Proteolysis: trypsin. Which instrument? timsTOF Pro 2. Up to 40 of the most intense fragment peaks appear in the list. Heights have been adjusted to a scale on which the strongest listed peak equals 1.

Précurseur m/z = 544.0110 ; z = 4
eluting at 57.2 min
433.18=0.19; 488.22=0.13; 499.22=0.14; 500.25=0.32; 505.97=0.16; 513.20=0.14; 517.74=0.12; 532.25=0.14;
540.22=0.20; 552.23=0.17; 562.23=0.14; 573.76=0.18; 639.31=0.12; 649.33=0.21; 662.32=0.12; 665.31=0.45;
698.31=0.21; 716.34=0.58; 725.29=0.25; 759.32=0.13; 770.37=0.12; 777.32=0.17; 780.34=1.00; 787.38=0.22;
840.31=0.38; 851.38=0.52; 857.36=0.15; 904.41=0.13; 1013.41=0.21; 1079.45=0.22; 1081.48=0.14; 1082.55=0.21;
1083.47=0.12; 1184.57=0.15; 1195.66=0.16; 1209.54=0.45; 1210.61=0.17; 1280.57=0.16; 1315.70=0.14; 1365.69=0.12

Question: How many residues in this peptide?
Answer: 17 residues.

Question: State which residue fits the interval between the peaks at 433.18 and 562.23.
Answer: The step is 129.05; glutamate (E) has residue mass 129.04 and matches it.

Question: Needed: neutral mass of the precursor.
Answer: Computed: 2172.015 Da. Method: (m/z − 1.00728) × 4.

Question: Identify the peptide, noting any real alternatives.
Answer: M[+15.9949]REEYDKIQIADLM[+15.9949]EEK
Assignment confidence: very strong
Other contenders: none found

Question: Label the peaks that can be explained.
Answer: 433.18 (b(3)), 552.23 (y(4)), 562.23 (b(4)), 665.31 (y(5)), 716.34 (y(12)-NH3²⁺), 725.29 (b(5)), 780.34 (y(6)), 840.31 (b(6)), 851.38 (y(7)), 904.41 (b(7)-CH4SO), 1081.48 (b(8)), 1209.54 (b(9)), 1315.70 (y(11)-H2O)

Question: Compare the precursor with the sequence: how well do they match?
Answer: Error +3.2 ppm vs. calculated m/z 544.0092.

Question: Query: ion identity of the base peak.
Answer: For m/z 780.34, the assignment is y(6): the last 6 residues (DLMEEK), charge 1+.

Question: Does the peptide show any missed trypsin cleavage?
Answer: Yes: after R2 and K7 (2 in all).